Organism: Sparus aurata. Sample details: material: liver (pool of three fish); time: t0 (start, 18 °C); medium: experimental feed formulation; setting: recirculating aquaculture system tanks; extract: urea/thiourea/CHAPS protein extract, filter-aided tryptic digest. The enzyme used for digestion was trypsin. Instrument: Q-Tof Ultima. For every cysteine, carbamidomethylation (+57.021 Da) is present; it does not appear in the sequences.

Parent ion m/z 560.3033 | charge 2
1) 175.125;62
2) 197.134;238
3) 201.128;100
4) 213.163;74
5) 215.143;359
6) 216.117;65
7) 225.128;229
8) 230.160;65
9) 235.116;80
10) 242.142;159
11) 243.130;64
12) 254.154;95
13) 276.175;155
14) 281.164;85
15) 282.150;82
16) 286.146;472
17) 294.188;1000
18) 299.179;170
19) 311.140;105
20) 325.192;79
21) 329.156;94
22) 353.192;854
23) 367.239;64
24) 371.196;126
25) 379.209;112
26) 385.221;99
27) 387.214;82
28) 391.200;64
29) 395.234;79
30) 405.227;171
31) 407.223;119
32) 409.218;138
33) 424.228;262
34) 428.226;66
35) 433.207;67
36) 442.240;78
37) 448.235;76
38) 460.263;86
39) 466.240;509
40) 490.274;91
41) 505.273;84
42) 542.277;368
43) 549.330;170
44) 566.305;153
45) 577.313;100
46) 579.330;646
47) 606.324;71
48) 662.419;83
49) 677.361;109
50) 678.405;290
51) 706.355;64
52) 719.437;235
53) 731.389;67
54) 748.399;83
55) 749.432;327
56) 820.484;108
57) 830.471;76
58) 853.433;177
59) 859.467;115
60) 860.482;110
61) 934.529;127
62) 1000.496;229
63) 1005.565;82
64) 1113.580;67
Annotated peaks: y2 +FK at 294.188 | y3 +D at 409.218 | y4 +G at 466.240 | y5 +L at 579.330 | y6 +V at 678.405 | y7 +A at 749.432 | b3 +ELQ at 371.196 | b4 +A at 442.240 | y2-H2O at 276.175 | y3-H2O at 391.200 | y4-H2O at 448.235 | y5-H2O²⁺ at 281.164 | y8-H2O at 859.467 | y8-NH3 at 860.482 | b2-H2O at 225.128 | b3-H2O at 353.192 | b4-H2O at 424.228 | a2 at 215.143 | internal VL at 213.163 | internal LGD at 286.146 | internal QAV at 299.179 | internal VLGD at 385.221
Candidate: ELQAVLGDFK
Confidence in the match: 0.99
Lower-ranked matches: none
Mods: none | Calculated monoisotopic mass: 1118.5972 Da | Precursor mass error: -4.6 ppm | Matched intensity: 57% | Bond coverage: 6 of 9 | Order not shown by the fragments: E1-Q3, F9-K10